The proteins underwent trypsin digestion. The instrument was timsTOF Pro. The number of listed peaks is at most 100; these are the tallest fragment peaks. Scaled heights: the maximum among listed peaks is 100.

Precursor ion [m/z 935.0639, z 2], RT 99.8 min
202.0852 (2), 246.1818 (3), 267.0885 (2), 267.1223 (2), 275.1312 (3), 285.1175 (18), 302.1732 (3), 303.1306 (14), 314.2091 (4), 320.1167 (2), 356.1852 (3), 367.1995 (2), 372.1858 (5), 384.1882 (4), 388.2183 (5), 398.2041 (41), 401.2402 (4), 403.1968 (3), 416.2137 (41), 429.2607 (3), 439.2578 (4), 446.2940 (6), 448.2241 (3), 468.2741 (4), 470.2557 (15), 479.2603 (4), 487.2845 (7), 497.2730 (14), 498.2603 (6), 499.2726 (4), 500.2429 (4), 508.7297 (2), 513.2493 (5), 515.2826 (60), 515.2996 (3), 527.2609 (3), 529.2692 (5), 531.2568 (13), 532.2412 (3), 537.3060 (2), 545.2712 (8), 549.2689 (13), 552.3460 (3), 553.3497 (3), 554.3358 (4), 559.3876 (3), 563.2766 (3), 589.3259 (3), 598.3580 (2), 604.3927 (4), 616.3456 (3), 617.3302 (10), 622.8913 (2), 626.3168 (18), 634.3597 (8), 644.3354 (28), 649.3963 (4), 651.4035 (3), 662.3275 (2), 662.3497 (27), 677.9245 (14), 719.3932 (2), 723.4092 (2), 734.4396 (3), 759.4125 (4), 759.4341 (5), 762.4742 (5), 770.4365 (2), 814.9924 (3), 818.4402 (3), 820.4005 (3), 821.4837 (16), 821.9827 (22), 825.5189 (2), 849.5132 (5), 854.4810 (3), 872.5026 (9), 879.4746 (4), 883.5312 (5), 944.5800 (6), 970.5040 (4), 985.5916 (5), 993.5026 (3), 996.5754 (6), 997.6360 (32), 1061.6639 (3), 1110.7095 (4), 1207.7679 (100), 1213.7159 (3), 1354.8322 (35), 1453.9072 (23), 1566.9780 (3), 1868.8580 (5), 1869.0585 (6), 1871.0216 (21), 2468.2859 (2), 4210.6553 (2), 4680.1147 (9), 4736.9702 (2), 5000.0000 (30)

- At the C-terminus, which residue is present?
  K, lysine.

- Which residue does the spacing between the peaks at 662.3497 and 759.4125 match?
  The match is proline (P): gap 97.0628, residue mass 97.0528.

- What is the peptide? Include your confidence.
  {"NSTIVFPIPVELLSLVK": "99%"}

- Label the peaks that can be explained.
  y11: 1207.7679
b5: 515.2826
b4: 416.2137
b4-H2O: 398.2041
y12: 1354.8322
y9: 997.6360
b6-H2O: 644.3354
b6: 662.3497
y13: 1453.9072
b3-H2O: 285.1175
b5-H2O: 497.2730
b3: 303.1306
y12^2: 677.9245
b8: 872.5026
a6: 634.3597
b5-NH3: 498.2603
y4: 446.2940
a4: 388.2183
int(TIV): 314.2091
int(STIV): 401.2402
int(PIPVEL): 649.3963
y10: 1110.7095
y11^2: 604.3927
b7: 759.4125
int(IPVE): 439.2578
a3: 275.1312
y2: 246.1818
b8-H2O: 854.4810
y14: 1566.9780
int(STI): 302.1732
y5: 559.3876
y15-H2O^2: 825.5189
b2: 202.0852

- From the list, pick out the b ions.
  b2, b3, b4, b5, b6, b7 and b8.

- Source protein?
  Band 7 domain-containing protein (EDS130_LOCUS26009, A0A814XD81, Adineta ricciae), residues 311 to 327 (not unique: other genes encoding it, 2).

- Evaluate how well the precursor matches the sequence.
  Since the calculated m/z is 935.0584, the error works out to +5.9 ppm.

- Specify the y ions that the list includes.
  y2, y4, y5, y9, y10, y11, y12, y13 and y14.